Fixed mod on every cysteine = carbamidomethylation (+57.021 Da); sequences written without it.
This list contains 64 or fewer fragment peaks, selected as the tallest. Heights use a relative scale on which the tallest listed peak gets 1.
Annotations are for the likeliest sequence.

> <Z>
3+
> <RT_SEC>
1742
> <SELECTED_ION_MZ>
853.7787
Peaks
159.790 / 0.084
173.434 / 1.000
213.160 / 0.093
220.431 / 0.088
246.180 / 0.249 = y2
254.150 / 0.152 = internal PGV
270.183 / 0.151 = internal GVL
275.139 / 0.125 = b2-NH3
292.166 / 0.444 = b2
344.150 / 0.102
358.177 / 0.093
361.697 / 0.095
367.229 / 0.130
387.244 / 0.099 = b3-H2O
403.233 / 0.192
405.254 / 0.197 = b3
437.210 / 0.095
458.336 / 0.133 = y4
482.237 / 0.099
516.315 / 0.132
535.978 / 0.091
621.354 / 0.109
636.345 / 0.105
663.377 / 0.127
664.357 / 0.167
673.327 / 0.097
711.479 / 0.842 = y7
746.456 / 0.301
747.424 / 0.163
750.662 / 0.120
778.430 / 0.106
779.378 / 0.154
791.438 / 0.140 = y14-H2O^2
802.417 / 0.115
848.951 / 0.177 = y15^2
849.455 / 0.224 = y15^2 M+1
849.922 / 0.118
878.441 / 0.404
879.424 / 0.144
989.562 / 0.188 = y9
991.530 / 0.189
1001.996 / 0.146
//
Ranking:
1. YKIDDVEPIM[Oxidation]NHVYDPGVLVVK	0.90
PTMs: oxidation on M10
Formula: C117H183N27O35S
Theoretical neutral mass: 2558.3091 Da
Explained intensity: 39%
Organism: Fusobacterium nucleatum
Order taken from the database: Y1-K2, D4-E7, P8-V13, Y14-D15, P16-V18, L19-V20, V21-K22

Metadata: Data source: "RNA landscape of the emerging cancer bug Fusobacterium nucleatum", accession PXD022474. Taxon: Fusobacterium nucleatum subsp. nucleatum ATCC 23726. Sample details: strain: ATCC 23726. The digestion used trypsin. The peptide ions were fragmented by HCD; the mass spectrometer was Orbitrap Fusion.